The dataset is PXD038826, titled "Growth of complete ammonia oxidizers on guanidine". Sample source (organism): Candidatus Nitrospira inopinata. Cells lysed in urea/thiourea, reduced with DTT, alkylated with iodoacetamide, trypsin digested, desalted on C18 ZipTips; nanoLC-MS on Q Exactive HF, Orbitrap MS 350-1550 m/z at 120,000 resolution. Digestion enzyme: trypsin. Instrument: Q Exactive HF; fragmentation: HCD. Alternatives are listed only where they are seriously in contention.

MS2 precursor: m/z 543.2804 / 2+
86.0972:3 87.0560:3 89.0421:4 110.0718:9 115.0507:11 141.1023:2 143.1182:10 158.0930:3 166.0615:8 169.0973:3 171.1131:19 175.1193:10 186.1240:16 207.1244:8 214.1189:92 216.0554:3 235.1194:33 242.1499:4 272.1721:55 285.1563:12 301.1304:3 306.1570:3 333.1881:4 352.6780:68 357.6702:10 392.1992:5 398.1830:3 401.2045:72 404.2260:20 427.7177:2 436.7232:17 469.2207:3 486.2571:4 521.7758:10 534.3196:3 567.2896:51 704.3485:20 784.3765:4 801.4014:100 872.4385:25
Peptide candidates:
  (+43.01)-AVAPHYATGR - 0.90
Mods: carbamylation on the N-terminus
Molecular formula: C47H72N16O14
Calculated mass: 1084.5414 Da
Matched intensity: 86%
Protein: Small ribosomal subunit protein uS9 (rpsI, A0A0S4KVP7)
Protein positions: 2-11
Protein's organism: Candidatus Nitrospira
Observed mass: 1084.546 Da
Peak assignments: 87.0560: a1; 110.0718: imm(H); 115.0507: b1; 141.1023: int(AP-CO); 143.1182: int(VA-CO); 158.0930: y1-NH3; 169.0973: int(AP); 171.1131: int(VA); 175.1193: y1; 186.1240: a2; 207.1244: int(PH-CO); 214.1189: b2; 235.1194: int(PH); 285.1563: b3; 301.1304: int(HY); 306.1570: int(APH); 333.1881: y3; 352.6780: y6 2+; 392.1992: y7-H2O 2+; 398.1830: int(PHY); 401.2045: y7 2+; 404.2260: y4; 436.7232: y8 2+; 469.2207: int(APHY); 486.2571: y9 2+; 567.2896: y5; 704.3485: y6; 784.3765: y7-NH3; 801.4014: y7; 872.4385: y8